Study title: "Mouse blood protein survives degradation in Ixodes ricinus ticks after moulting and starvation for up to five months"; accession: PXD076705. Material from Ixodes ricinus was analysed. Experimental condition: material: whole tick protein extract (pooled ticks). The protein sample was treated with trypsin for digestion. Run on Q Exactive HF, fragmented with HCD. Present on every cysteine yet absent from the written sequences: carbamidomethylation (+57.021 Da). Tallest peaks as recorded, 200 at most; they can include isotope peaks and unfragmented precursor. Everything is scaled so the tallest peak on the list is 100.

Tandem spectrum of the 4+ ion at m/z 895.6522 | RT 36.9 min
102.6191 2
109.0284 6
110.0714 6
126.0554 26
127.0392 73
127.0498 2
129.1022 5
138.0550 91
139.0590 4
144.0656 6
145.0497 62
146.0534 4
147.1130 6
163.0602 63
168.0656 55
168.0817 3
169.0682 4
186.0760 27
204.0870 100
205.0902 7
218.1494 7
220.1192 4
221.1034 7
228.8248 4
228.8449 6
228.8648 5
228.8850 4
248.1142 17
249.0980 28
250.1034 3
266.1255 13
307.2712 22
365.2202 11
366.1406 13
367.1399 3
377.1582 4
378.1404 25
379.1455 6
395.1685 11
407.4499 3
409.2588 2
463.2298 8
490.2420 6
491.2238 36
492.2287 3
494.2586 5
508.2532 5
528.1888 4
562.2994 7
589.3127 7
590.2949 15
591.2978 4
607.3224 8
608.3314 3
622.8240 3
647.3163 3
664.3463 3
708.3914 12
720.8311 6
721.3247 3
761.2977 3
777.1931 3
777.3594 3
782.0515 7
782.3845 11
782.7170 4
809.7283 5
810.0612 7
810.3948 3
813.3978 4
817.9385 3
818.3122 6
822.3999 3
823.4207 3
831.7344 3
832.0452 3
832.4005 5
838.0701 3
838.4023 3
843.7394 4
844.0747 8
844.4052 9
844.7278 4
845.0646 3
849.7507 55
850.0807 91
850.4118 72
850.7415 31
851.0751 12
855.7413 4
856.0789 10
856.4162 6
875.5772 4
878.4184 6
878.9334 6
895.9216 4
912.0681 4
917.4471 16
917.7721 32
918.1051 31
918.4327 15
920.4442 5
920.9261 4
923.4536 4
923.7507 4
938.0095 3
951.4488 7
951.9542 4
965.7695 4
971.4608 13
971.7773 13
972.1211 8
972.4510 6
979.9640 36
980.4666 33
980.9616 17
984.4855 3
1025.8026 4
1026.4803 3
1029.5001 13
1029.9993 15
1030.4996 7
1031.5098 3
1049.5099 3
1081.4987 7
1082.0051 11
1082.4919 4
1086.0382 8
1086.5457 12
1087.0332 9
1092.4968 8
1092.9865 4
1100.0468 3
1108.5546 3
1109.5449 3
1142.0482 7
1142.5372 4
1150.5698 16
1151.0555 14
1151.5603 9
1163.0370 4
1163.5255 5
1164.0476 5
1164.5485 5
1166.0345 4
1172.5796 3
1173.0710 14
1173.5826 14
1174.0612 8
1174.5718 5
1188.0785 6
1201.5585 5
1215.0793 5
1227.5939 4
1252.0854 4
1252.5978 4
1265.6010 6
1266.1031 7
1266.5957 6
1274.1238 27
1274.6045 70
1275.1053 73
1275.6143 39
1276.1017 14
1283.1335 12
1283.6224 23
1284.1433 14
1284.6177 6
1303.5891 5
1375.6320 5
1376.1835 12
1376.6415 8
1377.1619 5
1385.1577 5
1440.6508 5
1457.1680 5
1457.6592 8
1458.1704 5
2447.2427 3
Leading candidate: QHELVGPNLHHYN[Glycan:HexNAc2Hex5]DTLEFAK as its M+1 isotope
Certainty: 90%
Other contenders: nothing close
PTMs: an N-glycan of composition HexNAc2Hex5 on N13
Elemental formula: C152H232N32O67
Calculated mass: 3577.5731 Da
Share of listed intensity explained: 27%
Neutral mass: 3578.580 Da (M+1 peak)
Fragment ions: 147.11 y1; 218.15 y2; 365.22 y3; 494.26 y4; 708.39 y6; 266.13 b2; 395.17 b3; 508.25 b4; 607.32 b5; 878.42 b15^2; 129.10 y1-18; 920.44 y8-17; 248.11 b2-18; 249.10 b2-17; 377.16 b3-18; 378.14 b3-17; 490.24 b4-18; 491.22 b4-17; 589.31 b5-18; 590.29 b5-17; 138.06 ox HexNAc fragment; 144.07 ox HexNAc fragment; 168.07 ox HexNAc-2H2O; 186.08 ox HexNAc-H2O; 204.09 ox HexNAc; 366.14 ox HexHexNAc; 528.19 ox Hex2HexNAc; 923.45 Y2^3; 1283.13 Y1^2; 110.07 imm(H); 139.06 ox HexNAc fragment M+1; 169.07 ox HexNAc-2H2O M+1; 205.09 ox HexNAc M+1; 250.10 b2-17 M+1; 379.15 b3-17 M+1; 492.23 b4-17 M+1; 591.30 b5-17 M+1; 608.33 b5 M+1